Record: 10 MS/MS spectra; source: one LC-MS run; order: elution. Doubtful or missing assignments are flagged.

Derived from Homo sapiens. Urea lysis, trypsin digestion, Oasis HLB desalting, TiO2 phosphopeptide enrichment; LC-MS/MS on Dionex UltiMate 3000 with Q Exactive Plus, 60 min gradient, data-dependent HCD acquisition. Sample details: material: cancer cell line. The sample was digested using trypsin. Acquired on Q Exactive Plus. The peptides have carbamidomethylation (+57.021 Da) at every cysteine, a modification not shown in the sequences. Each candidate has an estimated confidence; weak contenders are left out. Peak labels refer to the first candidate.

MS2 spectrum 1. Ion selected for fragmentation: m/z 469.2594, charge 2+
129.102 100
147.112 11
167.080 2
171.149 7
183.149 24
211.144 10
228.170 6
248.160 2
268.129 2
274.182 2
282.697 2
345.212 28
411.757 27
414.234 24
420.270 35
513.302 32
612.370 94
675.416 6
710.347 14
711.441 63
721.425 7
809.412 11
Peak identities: 147.112 [y1]; 248.160 [y2]; 345.212 [y3]; 710.347 [y6]; 809.412 [y7]; 228.170 [b2]; 129.102 [y1-H2O]; 414.234 [y4-H3PO4]; 513.302 [y5-H3PO4]; 612.370 [y6-H3PO4]; 711.441 [y7-H3PO4]; 211.144 [b2-NH3]; 420.270 [p-H3PO4^2+]
Hits:
1) KVVVS(ph)PTK	99%
Cleavages seen: 5 of 7 | Order not shown by the fragments: V3-S5

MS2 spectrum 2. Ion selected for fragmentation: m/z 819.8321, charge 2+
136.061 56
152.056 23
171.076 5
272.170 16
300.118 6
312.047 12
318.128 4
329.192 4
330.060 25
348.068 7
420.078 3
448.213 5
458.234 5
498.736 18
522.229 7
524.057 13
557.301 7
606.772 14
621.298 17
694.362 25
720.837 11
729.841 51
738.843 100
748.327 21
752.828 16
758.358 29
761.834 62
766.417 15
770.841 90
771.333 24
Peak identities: 522.229 [y4]; 621.298 [y5]; 758.358 [y6]; 448.213 [y7^2+]; 498.736 [y8^2+]; 606.772 [y10^2+]; 329.192 [y3-CH4SO]; 458.234 [y4-CH4SO]; 557.301 [y5-CH4SO]; 694.362 [y6-CH4SO]; 171.076 [b2-H3PO4]; 770.841 [p-H3PO4^2+]; 300.118 [int TDT-H2O]; 318.128 [int TDT]
Hits:
1) S(ph)TSATDTHHVEM(ox)AR	60%
2) ST(ph)SATDTHHVEM(ox)AR	25%
3) STS(ph)ATDTHHVEM(ox)AR	15%

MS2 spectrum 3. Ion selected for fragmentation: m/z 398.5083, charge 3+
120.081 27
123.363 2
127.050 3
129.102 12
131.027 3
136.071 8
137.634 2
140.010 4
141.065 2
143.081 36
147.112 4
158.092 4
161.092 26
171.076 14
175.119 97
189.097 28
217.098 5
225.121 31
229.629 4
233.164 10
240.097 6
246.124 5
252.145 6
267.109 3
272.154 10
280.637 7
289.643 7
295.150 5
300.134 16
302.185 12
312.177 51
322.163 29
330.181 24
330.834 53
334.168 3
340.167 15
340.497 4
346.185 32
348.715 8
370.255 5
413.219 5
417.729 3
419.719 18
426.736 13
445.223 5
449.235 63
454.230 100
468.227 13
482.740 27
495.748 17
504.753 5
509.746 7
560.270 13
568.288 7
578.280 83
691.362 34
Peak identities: 175.119 [y1]; 312.177 [y2]; 449.235 [y3]; 225.121 [y3^2+]; 578.280 [y4]; 289.643 [y4^2+]; 691.362 [y5]; 346.185 [y5^2+]; 419.719 [y6^2+]; 158.092 [y1-NH3]; 295.150 [y2-NH3]; 560.270 [y4-H2O]; 280.637 [y4-H2O^2+]; 454.230 [y7-H3PO4^2+]; 504.753 [y8-H3PO4^2+]; 171.076 [b2-H2O]; 161.092 [a2]; 267.109 [int EH]; 120.081 [F immonium]
Hits:
1) STS(ph)FIEHHR	90%
2) ST(ph)SFIEHHR	5%
Cleavages seen: 6 of 8 | Order not shown by the fragments: S1-S3

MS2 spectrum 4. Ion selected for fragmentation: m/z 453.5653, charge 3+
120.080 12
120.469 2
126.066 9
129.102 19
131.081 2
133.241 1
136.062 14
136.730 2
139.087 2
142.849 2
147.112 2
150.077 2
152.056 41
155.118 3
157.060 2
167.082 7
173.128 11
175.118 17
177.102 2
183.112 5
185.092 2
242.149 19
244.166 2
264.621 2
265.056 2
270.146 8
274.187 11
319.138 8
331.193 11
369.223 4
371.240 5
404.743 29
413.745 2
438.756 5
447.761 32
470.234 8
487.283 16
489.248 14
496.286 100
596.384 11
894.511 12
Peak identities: 175.118 [y1]; 274.187 [y2]; 371.240 [y3]; 596.384 [y5]; 894.511 [y8]; 447.761 [y8^2+]; 496.286 [y9^2+]; 331.193 [y9^3+]; 438.756 [y8-H2O^2+]; 487.283 [y9-H2O^2+]; 157.060 [b2-H3PO4]; 270.146 [b3-H3PO4]; 167.082 [int SP-H2O]; 185.092 [int SP]
Hits:
1) SS(ph)LPPNSPKPVR	55%
2) S(ph)SLPPNSPKPVR	40%

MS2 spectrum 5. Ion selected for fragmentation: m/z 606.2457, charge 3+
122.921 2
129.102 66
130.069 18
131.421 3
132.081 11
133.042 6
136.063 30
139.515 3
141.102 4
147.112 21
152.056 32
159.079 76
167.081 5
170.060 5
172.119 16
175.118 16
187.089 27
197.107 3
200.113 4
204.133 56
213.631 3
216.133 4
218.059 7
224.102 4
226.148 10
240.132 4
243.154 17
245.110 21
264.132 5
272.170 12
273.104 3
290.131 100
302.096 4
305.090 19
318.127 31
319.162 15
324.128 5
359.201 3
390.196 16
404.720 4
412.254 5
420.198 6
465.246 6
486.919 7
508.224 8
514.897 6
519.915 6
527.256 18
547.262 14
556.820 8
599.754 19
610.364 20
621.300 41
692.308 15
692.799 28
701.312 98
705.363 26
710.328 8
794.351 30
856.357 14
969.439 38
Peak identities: 147.112 [y1]; 204.133 [y2]; 319.162 [y3]; 390.196 [y4]; 527.256 [y5]; 264.132 [y5^2+]; 318.127 [b2]; 129.102 [y1-H2O]; 187.089 [y4-NH3^2+]; 856.357 [y8-H3PO4]; 969.439 [y9-H3PO4]; 621.300 [y12-H3PO4^2+]; 701.312 [y13-H3PO4^2+]; 794.351 [y14-H3PO4^2+]; 290.131 [a2]; 216.133 [int SK]; 218.059 [int CG]; 305.090 [int CGS]; 324.128 [int HAD]; 133.042 [C(cam) immonium]
Hits:
1) MWCGSKLS(ph)MEHADGK	99%
Cleavages seen: 6 of 14 | Order not shown by the fragments: M1-W2, C3-E10

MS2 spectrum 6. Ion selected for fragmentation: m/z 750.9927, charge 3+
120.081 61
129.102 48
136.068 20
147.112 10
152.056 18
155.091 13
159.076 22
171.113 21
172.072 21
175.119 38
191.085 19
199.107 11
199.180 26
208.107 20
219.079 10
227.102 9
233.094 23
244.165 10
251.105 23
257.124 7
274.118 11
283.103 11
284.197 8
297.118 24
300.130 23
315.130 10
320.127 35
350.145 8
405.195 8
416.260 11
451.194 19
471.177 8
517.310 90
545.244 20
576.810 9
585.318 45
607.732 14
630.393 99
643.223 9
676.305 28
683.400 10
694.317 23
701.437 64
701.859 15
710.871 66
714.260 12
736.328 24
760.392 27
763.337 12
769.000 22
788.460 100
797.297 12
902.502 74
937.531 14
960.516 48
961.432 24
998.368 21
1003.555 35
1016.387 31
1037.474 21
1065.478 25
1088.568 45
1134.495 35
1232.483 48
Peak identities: 175.119 [y1]; 416.260 [y3]; 517.310 [y4]; 630.393 [y5]; 701.437 [y6]; 788.460 [y7]; 902.502 [y8]; 1003.555 [y9]; 159.076 [b2]; 585.318 [y11-H3PO4^2+]; 315.130 [b4-H3PO4]
Hits:
1) TGSS(ph)PNSVSSS(ph)PTNSAITQLR	40%
2) TGSSPNS(ph)VSSS(ph)PTNSAITQLR	15%
3) TGSSPNSVS(ph)SS(ph)PTNSAITQLR	10%
4) TGSSPNSVSS(ph)S(ph)PTNSAITQLR	10%

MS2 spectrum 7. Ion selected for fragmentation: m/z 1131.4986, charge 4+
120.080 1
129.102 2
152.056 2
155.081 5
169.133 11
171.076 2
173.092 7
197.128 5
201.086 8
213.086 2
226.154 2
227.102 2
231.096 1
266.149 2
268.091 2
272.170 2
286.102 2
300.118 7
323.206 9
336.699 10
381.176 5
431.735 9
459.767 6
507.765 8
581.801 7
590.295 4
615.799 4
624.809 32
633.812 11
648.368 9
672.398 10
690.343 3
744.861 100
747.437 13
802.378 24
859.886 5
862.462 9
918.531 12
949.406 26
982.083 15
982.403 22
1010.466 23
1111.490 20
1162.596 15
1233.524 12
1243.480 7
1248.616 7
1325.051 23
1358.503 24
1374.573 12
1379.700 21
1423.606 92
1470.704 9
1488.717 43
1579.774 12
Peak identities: 272.170 [y2]; 672.398 [y5]; 336.699 [y5^2+]; 918.531 [y7]; 459.767 [y7^2+]; 1162.596 [y9]; 581.801 [y9^2+]; 1488.717 [y12]; 744.861 [y12^2+]; 802.378 [y13^2+]; 859.886 [y14^2+]; 1010.466 [y17^2+]; 1111.490 [y19^2+]; 1233.524 [y21^2+]; 201.086 [b2]; 690.343 [b13^2+]; 1579.774 [b15]; 1470.704 [y12-H2O]; 1423.606 [y25-H3PO4^2+]; 173.092 [a2]; 169.133 [int PV-CO]; 197.128 [int PV]; 213.086 [int DP]; 226.154 [int PK]; 227.102 [int EP]; 231.096 [int TE]; 323.206 [int PPK]; 648.368 [int PPKPEV]; 120.080 [F immonium]
Hits:
1) AEPPKPEVVDSTESIPVS(ph)DEDSDAMVDDPNDEDFVPFRPR	85%
Cleavages seen: 13 of 39 | Order not shown by the fragments: A1-E2, P3-E13, S14-I15, P16-D19, E20-D21, S22-D23, A24-V26, P29-D31, E32-D33, F34-V35, P36-R38, P39-R40

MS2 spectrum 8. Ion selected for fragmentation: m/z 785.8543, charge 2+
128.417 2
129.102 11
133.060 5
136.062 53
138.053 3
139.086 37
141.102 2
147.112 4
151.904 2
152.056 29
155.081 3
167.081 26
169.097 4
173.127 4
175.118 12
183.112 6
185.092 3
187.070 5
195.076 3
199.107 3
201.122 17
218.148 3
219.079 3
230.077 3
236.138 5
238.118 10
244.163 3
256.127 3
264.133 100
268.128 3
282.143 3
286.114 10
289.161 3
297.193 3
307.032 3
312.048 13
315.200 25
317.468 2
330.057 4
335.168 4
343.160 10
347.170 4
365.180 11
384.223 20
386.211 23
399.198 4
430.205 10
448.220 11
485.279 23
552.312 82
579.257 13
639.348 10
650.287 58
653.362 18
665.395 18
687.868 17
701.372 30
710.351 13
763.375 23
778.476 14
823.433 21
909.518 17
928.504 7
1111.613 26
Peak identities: 147.112 [y1]; 218.148 [y2]; 315.200 [y3]; 650.287 [y6]; 763.375 [y7]; 129.102 [y1-H2O]; 201.122 [y2-NH3]; 384.223 [y4-H3PO4]; 552.312 [y6-H3PO4]; 665.395 [y7-H3PO4]; 778.476 [y8-H3PO4]; 909.518 [y9-H3PO4]; 1111.613 [y11-H3PO4]; 653.362 [y13-H3PO4^2+]; 167.081 [b2-H3PO4]; 264.133 [b3-H3PO4]; 365.180 [b4-H3PO4]; 710.351 [b7-H3PO4]; 823.433 [b8-H3PO4]; 141.102 [int PA-CO]; 169.097 [int PA]; 199.107 [int PT]
Hits:
1) S(ph)PPTTMLLPAS(ph)PAK	99%
Cleavages seen: 5 of 13 | Order not shown by the fragments: S1-L7, P9-S11

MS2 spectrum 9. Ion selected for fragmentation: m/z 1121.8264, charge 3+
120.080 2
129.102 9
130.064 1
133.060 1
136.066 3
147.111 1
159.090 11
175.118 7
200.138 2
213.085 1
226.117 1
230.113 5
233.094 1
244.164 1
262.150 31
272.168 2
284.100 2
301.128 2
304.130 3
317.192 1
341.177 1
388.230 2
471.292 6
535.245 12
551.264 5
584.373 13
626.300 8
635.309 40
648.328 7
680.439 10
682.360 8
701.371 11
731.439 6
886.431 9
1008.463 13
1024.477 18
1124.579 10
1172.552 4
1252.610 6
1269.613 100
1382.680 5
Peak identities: 175.118 [y1]; 262.150 [y2]; 535.245 [y5]; 648.328 [y6]; 886.431 [y8]; 551.264 [y10^2+]; 1172.552 [y11]; 1269.613 [y12]; 635.309 [y12^2+]; 200.138 [b2]; 471.292 [b5]; 584.373 [b6]; 731.439 [b7]; 626.300 [y12-H2O^2+]; 341.177 [b4-NH3]; 230.113 [int QT]; 301.128 [int WN]; 120.080 [F immonium]; 159.090 [W immonium]
Hits:
1) KASALLFS(ph)S(ph)DEEDQWNIPASQTHLASDSR	90%
Cleavages seen: 12 of 28 | Order not shown by the fragments: K1-A2, S3-L5, S8-I17, S20-Q21, T22-H23, A25-D27

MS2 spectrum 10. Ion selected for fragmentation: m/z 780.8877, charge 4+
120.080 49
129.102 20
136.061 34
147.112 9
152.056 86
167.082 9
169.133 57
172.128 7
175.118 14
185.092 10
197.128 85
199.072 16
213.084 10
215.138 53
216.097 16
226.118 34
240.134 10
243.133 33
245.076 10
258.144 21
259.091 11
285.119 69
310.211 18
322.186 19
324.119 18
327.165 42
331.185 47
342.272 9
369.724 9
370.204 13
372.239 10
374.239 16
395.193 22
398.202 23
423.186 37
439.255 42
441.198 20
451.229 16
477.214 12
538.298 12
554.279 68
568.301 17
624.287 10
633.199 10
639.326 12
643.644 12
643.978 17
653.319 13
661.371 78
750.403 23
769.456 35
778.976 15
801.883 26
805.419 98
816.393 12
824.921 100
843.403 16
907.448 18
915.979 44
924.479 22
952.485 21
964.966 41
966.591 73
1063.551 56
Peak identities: 147.112 [y1]; 374.239 [y3]; 769.456 [y7]; 801.883 [y14^2+]; 964.966 [y17^2+]; 643.644 [y17^3+]; 245.076 [b2]; 441.198 [b4]; 554.279 [b5]; 750.403 [b7]; 129.102 [y1-H2O]; 258.144 [y2-NH3]; 843.403 [y15-H2O^2+]; 915.979 [y17-H3PO4^2+]; 324.119 [b3-H2O]; 423.186 [b4-H2O]; 310.211 [int PVL]; 327.165 [int PQT]; 398.202 [int APQT]; 439.255 [int PVLE]; 120.080 [F immonium]; 643.978 [y17^3+ iso1]
Hits:
1) EDPVLPVLEEAPQTPVAFDHS(ph)PQGLVQK	80%
2) EDPVLPVLEEAPQT(ph)PVAFDHSPQGLVQK	5%